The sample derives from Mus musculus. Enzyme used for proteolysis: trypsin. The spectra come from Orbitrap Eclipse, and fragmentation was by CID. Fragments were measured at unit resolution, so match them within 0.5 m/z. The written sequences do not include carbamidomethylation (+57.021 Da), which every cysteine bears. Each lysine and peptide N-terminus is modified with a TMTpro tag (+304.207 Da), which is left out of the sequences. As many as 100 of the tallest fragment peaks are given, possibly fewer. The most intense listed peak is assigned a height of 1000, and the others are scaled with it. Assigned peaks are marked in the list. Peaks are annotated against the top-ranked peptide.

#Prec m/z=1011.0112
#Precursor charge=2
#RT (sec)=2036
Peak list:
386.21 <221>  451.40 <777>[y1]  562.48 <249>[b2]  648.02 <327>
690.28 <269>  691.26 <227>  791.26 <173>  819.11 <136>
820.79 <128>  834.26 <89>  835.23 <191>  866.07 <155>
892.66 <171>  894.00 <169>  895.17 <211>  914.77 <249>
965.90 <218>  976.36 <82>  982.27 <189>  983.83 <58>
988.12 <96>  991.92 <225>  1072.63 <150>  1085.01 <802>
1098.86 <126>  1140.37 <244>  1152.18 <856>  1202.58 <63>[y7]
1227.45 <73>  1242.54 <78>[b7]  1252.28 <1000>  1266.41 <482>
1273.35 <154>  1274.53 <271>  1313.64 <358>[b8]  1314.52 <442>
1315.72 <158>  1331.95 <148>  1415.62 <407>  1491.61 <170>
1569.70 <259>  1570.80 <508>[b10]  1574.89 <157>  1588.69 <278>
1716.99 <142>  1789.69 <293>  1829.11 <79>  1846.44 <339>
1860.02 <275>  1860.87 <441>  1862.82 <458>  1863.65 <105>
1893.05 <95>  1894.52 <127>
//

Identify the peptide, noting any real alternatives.
EQQEYMEAQEK
Estimated probability: 99%

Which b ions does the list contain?
b2, b7, b8 and b10.

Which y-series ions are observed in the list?
y1 and y7.

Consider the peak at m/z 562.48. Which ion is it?
m/z 562.48 is due to b2, that is, the first 2 residues (EQ), charge 1+.

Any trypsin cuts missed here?
No missed cleavages.